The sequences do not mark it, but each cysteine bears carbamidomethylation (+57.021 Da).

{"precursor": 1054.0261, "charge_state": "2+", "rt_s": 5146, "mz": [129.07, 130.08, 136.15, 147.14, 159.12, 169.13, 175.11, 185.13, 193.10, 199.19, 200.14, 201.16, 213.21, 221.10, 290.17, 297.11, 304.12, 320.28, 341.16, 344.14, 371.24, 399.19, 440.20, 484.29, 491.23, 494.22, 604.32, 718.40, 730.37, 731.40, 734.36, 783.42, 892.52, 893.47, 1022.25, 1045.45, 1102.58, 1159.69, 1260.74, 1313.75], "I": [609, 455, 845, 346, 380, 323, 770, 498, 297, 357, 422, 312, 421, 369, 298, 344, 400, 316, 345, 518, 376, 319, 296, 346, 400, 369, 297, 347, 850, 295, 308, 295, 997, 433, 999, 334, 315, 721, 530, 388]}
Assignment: GADPVM[Oxidation]M[Oxidation]LTGPIPATEYALK - confident, 99%
Modifications: oxidation on M6 and oxidation on M7 | Chemical formula: C93H151N21O30S2 | Precursor error: -0.0 ppm | Intensity explained: 34% | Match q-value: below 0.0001 | Order not shown by the fragments: G1-A2, D3-P4, P11-I12, P13-E16, Y17-L19
Peak assignments:
147.14 → y1+
494.22 → y4+
892.52 → y8+
1102.58 → y10+
1159.69 → y11+
1260.74 → y12+
129.07 → b2+
341.16 → b4+
440.20 → b5+
734.36 → b7+
136.15 → immonium Y
893.47 → y8+ iso1

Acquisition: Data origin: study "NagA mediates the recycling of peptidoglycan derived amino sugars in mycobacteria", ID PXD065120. The analysed material came from Mycolicibacterium smegmatis. Proteolysis: trypsin. Mass spectrometer: Orbitrap Fusion. Fragment m/z values are accurate only to about 0.5.